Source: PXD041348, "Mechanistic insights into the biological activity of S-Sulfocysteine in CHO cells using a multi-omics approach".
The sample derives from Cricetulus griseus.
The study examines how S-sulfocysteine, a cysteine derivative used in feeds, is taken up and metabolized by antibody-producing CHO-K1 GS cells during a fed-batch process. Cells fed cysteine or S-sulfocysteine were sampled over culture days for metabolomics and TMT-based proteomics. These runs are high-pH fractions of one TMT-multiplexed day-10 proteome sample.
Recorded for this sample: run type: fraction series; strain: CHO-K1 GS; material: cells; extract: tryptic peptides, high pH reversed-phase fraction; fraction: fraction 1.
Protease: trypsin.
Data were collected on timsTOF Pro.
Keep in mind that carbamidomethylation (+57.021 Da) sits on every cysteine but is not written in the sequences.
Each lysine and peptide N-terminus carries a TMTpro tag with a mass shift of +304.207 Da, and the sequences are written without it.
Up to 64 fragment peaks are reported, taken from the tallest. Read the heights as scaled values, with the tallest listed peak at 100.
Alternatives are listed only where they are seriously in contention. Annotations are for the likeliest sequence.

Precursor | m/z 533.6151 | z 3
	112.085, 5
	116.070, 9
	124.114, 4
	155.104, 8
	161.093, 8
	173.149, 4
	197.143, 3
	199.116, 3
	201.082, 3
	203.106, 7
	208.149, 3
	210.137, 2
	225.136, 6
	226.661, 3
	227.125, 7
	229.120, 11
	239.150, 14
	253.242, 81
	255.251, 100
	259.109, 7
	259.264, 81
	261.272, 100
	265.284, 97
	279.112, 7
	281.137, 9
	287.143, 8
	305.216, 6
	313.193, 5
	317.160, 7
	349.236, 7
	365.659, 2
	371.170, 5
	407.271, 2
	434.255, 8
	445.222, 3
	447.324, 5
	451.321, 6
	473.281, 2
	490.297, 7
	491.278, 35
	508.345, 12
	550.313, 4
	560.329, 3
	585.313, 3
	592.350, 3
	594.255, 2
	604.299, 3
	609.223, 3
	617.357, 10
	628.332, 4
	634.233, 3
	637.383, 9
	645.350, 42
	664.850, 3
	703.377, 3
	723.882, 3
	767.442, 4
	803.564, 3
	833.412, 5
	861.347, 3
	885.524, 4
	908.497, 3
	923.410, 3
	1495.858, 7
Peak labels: y1 (451.321); y2 (508.345); y3 (637.383); b1 (434.255); b2 (491.278); b4 (645.350); b6 (833.412); a3 (560.329); a4 (617.357); cleaved tag (305.216)
Sequence: EGPGMGEEGK (0.90)
Chemical formula: C55[13C]14H113N13[15N]4O23S; Precursor error: -2.0 ppm; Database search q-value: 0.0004; Measured neutral mass: 1597.823 Da